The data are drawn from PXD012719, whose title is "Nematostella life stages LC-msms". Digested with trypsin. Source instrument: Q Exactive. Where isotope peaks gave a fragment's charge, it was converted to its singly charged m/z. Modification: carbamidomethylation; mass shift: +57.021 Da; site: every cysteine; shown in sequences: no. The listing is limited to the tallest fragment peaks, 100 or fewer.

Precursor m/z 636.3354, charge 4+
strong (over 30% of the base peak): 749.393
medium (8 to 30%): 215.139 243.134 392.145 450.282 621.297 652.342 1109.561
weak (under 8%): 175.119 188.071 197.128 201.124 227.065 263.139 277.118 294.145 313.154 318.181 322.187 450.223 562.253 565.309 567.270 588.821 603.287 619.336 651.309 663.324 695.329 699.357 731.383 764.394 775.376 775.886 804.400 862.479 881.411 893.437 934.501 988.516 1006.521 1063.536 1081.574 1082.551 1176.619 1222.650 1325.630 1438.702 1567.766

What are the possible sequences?
LETDPTHVIGLFEDLLPSDFRK
Confidence: 0.99
Other contenders: none close

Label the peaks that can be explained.
215.139 a2 | 243.134 b2 | 277.118 int FE | 318.181 int GLF | 392.145 int FED | 450.282 y3 | 565.309 y4 | 588.821 b11^2 | 603.287 int PSDFR | 652.342 y5 | 731.383 y6-H2O | 749.393 y6 | 775.376 b14-H2O^2 | 862.479 y7 | 893.437 b8 | 934.501 y16-H2O^2 | 988.516 b9-H2O | 1006.521 b9 | 1063.536 b10 | 1176.619 b11 | 1567.766 b14

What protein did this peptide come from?
CNH domain-containing protein (NEMVEDRAFT_v1g235773, A7SPM1), residues 351 to 372.

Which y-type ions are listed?
y3, y4, y5, y6 and y7.